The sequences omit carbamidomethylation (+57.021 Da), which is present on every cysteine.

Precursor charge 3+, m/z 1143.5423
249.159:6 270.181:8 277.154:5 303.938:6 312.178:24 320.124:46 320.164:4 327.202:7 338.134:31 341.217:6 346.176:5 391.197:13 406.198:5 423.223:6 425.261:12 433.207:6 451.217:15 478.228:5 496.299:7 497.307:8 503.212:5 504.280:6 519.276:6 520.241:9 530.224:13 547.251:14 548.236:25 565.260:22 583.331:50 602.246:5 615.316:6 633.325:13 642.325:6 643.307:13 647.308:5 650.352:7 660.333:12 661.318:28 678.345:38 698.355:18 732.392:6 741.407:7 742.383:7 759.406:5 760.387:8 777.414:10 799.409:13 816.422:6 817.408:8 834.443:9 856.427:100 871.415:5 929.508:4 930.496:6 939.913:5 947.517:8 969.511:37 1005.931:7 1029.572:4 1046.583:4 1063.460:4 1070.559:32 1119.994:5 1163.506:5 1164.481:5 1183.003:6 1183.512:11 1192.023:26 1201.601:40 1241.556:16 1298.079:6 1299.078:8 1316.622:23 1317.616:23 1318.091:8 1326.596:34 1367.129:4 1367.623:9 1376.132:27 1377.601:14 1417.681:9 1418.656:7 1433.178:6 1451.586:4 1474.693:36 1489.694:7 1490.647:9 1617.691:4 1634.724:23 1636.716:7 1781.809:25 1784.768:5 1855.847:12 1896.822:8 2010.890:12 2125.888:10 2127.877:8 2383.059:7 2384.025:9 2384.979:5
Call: SSYLNIVGLVGSIDNDFCGTDMTIGTDSALHR (0.99)
Modified residues: only the fixed ones; Chemical formula: C145H230N40O52S2; Precursor error: +0.8 ppm; Cleavages seen: 28 of 31; From protein: ATP-dependent 6-phosphofructokinase, muscle type (Pfkm, P47857); Residues: 153-184; Taxon: Mus musculus; Order taken from the database: S1-Y3, H31-R32
What each peak is:
* 312.178 = y2
* 425.261 = y3
* 496.299 = y4
* 583.331 = y5
* 698.355 = y6
* 799.409 = y7
* 856.427 = y8
* 969.511 = y9
* 1070.559 = y10
* 1201.601 = y11
* 1316.622 = y12
* 1417.681 = y13
* 1474.693 = y14
* 1634.724 = y15
* 1781.809 = y16
* 1896.822 = y17
* 2010.890 = y18
* 1005.931 = y18^2+
* 2125.888 = y19
* 1063.460 = y19^2+
* 1119.994 = y20^2+
* 1163.506 = y21^2+
* 2383.059 = y22
* 1192.023 = y22^2+
* 1241.556 = y23^2+
* 1298.079 = y24^2+
* 1326.596 = y25^2+
* 1376.132 = y26^2+
* 1489.694 = y28^2+
* 338.134 = b3
* 451.217 = b4
* 565.260 = b5
* 678.345 = b6
* 777.414 = b7
* 834.443 = b8
* 947.517 = b9
* 1046.583 = b10
* 391.197 = y7-H2O^2+
* 1617.691 = y15-NH3
* 939.913 = y17-H2O^2+
* 1183.003 = y22-H2O^2+
* 1183.512 = y22-NH3^2+
* 1317.616 = y25-H2O^2+
* 1318.091 = y25-NH3^2+
* 1367.129 = y26-H2O^2+
* 1367.623 = y26-NH3^2+
* 320.124 = b3-H2O
* 433.207 = b4-H2O
* 547.251 = b5-H2O
* 548.236 = b5-NH3
* 660.333 = b6-H2O
* 661.318 = b6-NH3
* 759.406 = b7-H2O
* 760.387 = b7-NH3
* 816.422 = b8-H2O
* 817.408 = b8-NH3
* 929.508 = b9-H2O
* 930.496 = b9-NH3
* 1029.572 = b10-NH3
* 423.223 = a4
* 650.352 = a6
* 249.159 = internal YL-CO
* 270.181 = internal IVG
* 277.154 = internal YL
* 327.202 = internal NIV
* 341.217 = internal LNI
* 478.228 = internal SYLN
* 504.280 = internal YLNI

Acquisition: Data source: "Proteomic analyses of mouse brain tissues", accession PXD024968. Source species: Mus musculus. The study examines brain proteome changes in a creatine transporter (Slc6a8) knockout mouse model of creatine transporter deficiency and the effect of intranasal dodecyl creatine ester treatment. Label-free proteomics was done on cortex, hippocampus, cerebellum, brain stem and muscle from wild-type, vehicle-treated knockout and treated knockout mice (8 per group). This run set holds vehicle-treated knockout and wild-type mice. Tissue proteins run briefly into an SDS-PAGE gel, single band excised, trypsin digested; label-free shotgun LC-MS/MS on a Q Exactive HF; Mascot search against mouse SwissProt. The enzyme used for digestion was trypsin. Instrument: Q Exactive HF; fragmentation: HCD.